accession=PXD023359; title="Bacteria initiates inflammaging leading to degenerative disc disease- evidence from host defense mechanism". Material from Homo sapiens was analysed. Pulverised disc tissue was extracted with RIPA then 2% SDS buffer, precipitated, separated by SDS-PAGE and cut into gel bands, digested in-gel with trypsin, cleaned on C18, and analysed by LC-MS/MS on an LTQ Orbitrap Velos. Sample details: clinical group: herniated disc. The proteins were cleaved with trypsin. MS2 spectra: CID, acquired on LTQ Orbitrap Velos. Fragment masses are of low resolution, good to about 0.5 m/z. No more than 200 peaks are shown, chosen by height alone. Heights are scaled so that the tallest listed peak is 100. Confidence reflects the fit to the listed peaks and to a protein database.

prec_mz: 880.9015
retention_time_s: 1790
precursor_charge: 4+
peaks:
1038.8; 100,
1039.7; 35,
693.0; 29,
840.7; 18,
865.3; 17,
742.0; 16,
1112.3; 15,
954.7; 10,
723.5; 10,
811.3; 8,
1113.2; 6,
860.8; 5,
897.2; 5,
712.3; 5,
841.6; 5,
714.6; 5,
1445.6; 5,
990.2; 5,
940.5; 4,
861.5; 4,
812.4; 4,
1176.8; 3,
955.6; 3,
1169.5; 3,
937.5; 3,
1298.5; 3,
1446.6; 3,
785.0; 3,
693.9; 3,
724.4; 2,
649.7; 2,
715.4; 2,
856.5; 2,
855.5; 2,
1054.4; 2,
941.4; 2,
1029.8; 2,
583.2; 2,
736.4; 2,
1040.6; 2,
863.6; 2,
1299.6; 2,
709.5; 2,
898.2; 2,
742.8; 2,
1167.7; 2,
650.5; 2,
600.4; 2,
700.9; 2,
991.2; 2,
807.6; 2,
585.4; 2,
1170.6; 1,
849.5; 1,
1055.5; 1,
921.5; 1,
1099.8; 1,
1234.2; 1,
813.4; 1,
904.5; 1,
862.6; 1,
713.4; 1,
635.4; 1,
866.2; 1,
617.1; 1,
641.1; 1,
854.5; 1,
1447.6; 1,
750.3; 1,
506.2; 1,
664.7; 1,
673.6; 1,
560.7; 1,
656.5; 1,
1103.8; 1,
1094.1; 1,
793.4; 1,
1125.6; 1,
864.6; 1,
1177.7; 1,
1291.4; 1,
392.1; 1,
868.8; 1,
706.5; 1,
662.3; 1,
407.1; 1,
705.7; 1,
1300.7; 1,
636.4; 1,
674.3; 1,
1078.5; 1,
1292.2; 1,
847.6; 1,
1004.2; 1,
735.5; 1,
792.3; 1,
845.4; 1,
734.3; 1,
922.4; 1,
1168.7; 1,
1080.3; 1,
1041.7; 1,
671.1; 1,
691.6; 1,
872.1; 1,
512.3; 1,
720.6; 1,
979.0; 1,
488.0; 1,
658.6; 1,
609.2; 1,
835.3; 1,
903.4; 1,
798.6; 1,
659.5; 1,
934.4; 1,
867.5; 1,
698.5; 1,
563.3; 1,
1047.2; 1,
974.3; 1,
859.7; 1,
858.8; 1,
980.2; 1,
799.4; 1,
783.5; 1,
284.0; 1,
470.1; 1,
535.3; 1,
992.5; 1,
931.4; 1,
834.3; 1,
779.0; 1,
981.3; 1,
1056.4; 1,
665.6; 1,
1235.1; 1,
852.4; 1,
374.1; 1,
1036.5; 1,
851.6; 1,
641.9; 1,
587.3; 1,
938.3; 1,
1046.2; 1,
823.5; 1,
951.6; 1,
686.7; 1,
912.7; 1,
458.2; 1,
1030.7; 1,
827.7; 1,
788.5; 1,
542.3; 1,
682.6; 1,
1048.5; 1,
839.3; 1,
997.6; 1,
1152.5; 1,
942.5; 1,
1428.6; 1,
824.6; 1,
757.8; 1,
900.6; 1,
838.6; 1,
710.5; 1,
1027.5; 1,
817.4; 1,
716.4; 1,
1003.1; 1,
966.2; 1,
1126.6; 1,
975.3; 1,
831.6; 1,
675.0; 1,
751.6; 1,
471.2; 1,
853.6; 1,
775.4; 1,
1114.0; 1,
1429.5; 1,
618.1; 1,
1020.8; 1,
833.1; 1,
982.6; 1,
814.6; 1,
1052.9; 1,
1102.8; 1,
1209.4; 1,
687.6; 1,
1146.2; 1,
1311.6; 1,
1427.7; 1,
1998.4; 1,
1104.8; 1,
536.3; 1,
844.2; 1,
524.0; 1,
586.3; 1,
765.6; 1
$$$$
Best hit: SHC(+57.02)IAE(+14.02)VENDEM(+15.99)PADLPSLAADFVE(+14.02)SKDVC(+57.02)K, 0.15; else SHC(+57.02)IAE(+14.02)VENDEM(+15.99)PADLPSLAAD(+14.02)FVESKDVC(+57.02)K, 0.05; else SHC(+57.02)IAE(+14.02)VENDEM(+15.99)PADLPSLAADFVESKD(+14.02)VC(+57.02)K, 0.05
Positional isomers that this scan does not fully resolve.
Precursor neutral mass: 3519.577 Da
Peak identities under the best match: 649.7 b11(2+) | 693.0 y19(3+) | 712.3 b6 | 713.4 b6 iso1 | 723.5 b12(2+) | 742.0 y20(3+) | 785.0 y21(3+) | 811.3 b7 | 812.4 b7 iso1 | 840.7 y15(2+) | 865.3 b15(2+) | 897.2 y16(2+) | 940.5 b8 | 941.4 b8 iso1 | 954.7 y17(2+) | 990.2 y18(2+) | 1038.8 y19(2+) | 1054.4 b9 | 1055.5 b9 iso1 | 1112.3 y20(2+) | 1169.5 b10 | 1170.6 b10 iso1 | 1176.8 y21(2+) | 1298.5 b11 | 1299.6 b11 iso1 | 1445.6 b12 | 1446.6 b12 iso1